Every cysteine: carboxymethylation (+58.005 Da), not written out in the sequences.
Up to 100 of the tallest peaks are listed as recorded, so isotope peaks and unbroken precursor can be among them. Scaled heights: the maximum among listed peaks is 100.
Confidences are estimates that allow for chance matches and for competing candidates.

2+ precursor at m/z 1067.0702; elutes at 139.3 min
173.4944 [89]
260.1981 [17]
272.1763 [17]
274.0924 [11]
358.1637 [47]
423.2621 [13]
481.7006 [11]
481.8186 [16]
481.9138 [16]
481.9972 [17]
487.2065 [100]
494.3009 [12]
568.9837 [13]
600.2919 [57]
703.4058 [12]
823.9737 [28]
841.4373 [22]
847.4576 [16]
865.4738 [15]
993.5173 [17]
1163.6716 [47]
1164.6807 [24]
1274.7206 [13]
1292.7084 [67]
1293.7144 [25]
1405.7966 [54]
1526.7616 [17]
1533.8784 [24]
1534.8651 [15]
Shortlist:
1) [Formyl]-TDLELQIEGLKEELAYLK (90%)
Formula: C96H157N21O33
Theoretical neutral mass: 2132.1253 Da
Order taken from the database: T1-L3, G9-K11, L17-K18
Interpreted peaks:
260.20  y2 +LK
423.26  y3 +Y
494.30  y4 +A
865.47  y7 +EEL
1163.67  y10 +GLK
1292.71  y11 +E
1405.80  y12 +I
703.41  y12++
1533.88  y13 +Q
823.97  y14++ +L
358.16  b3 +[Formyl]-TDL
487.21  b4 +E
600.29  b5 +L
841.44  b7 +QI
1526.76  b13
847.46  y7-H2O
1274.72  y11-H2O
1164.68  y10 isotope
1293.71  y11 isotope

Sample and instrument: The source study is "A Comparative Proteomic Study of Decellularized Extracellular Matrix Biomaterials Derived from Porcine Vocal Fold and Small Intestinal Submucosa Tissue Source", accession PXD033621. This sample is of Sus scrofa origin. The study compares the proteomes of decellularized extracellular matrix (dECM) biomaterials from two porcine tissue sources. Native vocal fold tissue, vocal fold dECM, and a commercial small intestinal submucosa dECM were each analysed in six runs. Experimental condition: material: vocal fold; treatment: decellularized. For digestion, trypsin was used. Spectra from Orbitrap Fusion.